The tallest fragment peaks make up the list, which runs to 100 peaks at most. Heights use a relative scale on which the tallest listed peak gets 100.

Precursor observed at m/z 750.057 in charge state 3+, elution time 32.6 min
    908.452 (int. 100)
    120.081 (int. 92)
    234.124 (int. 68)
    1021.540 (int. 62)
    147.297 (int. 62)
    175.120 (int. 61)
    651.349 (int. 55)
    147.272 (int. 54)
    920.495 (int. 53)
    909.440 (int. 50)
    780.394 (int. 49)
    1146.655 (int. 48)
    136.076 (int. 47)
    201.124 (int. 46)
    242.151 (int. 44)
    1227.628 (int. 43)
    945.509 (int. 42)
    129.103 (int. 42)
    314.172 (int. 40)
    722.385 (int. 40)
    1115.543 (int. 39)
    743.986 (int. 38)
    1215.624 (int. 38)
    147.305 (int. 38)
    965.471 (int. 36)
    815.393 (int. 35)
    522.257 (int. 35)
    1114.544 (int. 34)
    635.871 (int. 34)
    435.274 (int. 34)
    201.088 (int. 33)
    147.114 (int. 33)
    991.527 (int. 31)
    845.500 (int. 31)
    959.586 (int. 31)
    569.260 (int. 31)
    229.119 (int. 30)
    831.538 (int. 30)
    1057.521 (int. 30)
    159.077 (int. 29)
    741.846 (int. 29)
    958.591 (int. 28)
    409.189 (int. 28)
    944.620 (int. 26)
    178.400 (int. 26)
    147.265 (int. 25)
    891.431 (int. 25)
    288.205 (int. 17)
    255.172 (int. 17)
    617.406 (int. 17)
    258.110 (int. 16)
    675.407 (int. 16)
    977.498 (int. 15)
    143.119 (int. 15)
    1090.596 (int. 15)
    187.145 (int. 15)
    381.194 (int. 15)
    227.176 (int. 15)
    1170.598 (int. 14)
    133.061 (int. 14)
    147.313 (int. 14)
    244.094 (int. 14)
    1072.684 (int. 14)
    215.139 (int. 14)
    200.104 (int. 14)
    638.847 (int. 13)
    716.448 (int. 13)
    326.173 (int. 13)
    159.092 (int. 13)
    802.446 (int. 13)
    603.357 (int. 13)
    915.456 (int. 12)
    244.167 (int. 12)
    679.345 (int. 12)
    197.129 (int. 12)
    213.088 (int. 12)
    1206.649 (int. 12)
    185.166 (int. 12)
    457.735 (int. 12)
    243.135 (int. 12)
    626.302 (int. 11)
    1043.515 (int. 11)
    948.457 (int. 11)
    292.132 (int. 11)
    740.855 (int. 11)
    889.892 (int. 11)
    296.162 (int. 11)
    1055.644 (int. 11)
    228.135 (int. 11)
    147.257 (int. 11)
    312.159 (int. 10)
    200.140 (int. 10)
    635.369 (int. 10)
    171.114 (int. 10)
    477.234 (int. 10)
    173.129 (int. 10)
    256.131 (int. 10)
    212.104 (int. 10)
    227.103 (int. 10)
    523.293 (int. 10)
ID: KSDLE(cam)ANVEALIQETDFLR
Conf.: 35%
Other contenders: KSD(cam)LEANVEALIQETDFLR (30%)
The peaks do not settle the modification site.
Ion assignments (best match): y(1) 175.120 | y(2) 288.205 | y(3) 435.274 | y(5) 651.349 | y(6) 780.394 | y(7) 908.452 | y(8) 1021.540 | b(7) 815.393 | b(8)^2 457.735 | b(9) 1043.515 | b(9)^2 522.257 | b(10) 1114.544 | b(11) 1227.628 | y(7)-NH3 891.431 | EAL-H2O internal 296.162 | EAL internal 314.172 | TDFL internal 477.234 | imm F 120.081 | b(10) M+1 1115.543

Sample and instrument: The peptides come from proteins digested with trypsin. The fragmentation method was HCD, and the measurements were made on Orbitrap Fusion Lumos.